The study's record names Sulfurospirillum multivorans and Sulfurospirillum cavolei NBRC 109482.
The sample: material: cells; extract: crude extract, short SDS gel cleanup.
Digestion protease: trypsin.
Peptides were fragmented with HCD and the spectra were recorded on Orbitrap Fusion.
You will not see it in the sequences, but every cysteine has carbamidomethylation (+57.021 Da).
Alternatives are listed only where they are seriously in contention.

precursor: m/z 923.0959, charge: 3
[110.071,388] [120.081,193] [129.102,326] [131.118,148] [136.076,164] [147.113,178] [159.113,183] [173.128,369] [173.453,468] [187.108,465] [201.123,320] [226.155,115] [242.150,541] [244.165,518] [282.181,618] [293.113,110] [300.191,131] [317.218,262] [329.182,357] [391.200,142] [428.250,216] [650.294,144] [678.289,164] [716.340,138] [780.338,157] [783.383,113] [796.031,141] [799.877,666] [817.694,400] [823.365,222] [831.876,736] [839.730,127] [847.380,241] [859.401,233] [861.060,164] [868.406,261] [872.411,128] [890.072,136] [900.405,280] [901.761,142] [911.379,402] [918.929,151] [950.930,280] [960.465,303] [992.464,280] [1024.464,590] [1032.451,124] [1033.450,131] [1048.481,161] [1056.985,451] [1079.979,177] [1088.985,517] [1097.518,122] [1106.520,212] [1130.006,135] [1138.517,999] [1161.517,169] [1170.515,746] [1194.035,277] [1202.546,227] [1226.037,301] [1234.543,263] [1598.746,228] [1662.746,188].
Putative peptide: VSIQYEFTHPFEQHLMNM(+15.99)QM(+15.99)PK 0.90 / VSIQYEFTHPFEQHLM(+15.99)NMQM(+15.99)PK 0.10
Same sequence; the site is what is uncertain.
Molecular formula: C123H183N31O36S3; Calculated monoisotopic mass: 2766.2604 Da; Bond coverage: 15 of 21; Source protein: Periplasmic component of nickel/cobalt ECF transporter, NikK (SMUL_1631, A0AA86AMC1); Species: Sulfurospirillum multivorans; Neutral mass: 2766.266 Da; Order not fixed by the main ion series: E6-F7, P10-Q13, N17-Q19
Fragment matches for the leading candidate: 110.071: immonium H | 120.081: immonium F | 129.102: y1-H2O | 136.076: immonium Y | 147.113: y1 | 159.113: a2 | 173.128: SI-CO internal | 187.108: b2 | 201.123: SI internal | 226.155: y2-H2O | 242.150: IQ internal | 244.165: y2 | 282.181: b3-H2O | 293.113: YE internal | 300.191: b3 | 329.182: SIQ internal | 391.200: y3 | 428.250: b4 | 716.340: y6-CH4SO | 780.338: y6 | 799.877: y13-CH4SO^2 | 823.365: y13-NH3^2 | 831.876: y13^2 | 847.380: y7-CH4SO | 861.060: y20^3 | 868.406: y14-CH4SO^2 | 872.411: b14^2 | 890.072: y21^3 | 900.405: y14^2 | 901.761: precursor-CH4SO^3 | 911.379: y7 | 918.929: y15-CH4SO^2 | 950.930: y15^2 | 960.465: y8-CH4SO | 1024.464: y8 | 1056.985: y17-CH4SO^2 | 1079.979: y17-H2O^2 | 1088.985: y17^2 | 1097.518: y9-CH4SO | 1138.517: y18-CH4SO^2 | 1161.517: y9 | 1170.515: y18^2 | 1202.546: y19-CH4SO^2 | 1226.037: y19-NH3^2 | 1234.543: y19^2 | 1598.746: y13-CH4SO | 1662.746: y13